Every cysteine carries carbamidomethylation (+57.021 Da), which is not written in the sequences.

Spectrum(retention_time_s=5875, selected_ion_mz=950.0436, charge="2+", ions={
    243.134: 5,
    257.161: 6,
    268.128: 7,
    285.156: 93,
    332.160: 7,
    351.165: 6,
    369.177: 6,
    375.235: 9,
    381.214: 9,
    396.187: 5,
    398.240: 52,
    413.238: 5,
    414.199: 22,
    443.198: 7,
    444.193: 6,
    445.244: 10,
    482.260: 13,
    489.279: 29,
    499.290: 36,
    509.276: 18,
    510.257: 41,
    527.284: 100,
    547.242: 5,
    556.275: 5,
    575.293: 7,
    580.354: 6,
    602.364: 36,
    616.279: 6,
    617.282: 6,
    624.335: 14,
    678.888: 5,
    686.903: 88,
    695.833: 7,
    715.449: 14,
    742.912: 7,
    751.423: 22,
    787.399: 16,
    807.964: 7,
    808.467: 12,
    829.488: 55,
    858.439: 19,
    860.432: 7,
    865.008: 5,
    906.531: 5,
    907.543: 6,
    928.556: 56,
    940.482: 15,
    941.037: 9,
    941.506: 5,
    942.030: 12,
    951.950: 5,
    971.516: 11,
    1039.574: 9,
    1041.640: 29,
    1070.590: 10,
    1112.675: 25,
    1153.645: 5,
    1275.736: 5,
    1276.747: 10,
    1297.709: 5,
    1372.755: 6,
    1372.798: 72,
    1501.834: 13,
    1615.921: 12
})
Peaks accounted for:
375.235: y3
489.279: y4
602.364: y5
715.449: y6
829.488: y7
928.556: y8
1041.640: y9
1112.675: y10
1275.736: y11
1372.798: y12
686.903: y12++
1501.834: y13
751.423: y13++
807.964: y14++
285.156: b3
398.240: b4
527.284: b5
624.335: b6
787.399: b7
858.439: b8
971.516: b9
1070.590: b10
1297.709: b12
742.912: y13-NH3++
268.128: b3-NH3
381.214: b4-NH3
509.276: b5-H2O
510.257: b5-NH3
257.161: a3
499.290: a5
941.037: parent-H2O++
243.134: internal-IE
332.160: internal-PYA
413.238: internal-GIIE
445.244: internal-PYAL
808.467: y14++ iso1
What it could be:
1. NGIIEPYALVNILNSLR	very high, 99%
Elemental formula: C86H143N23O25
Theoretical neutral mass: 1898.0625 Da
Precursor error: +5.3 ppm
Bonds covered: 12 of 16
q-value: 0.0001
Neutral mass: 1898.073 Da
Residues whose order the peaks leave open: N1-I3, S15-R17

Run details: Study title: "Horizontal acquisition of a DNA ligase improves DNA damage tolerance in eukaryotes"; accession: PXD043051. Source organism: Adineta vaga. Conditions of this sample: material: whole animal soluble protein extract. Cleaved with trypsin. The mass spectrometer used for acquisition was timsTOF Pro.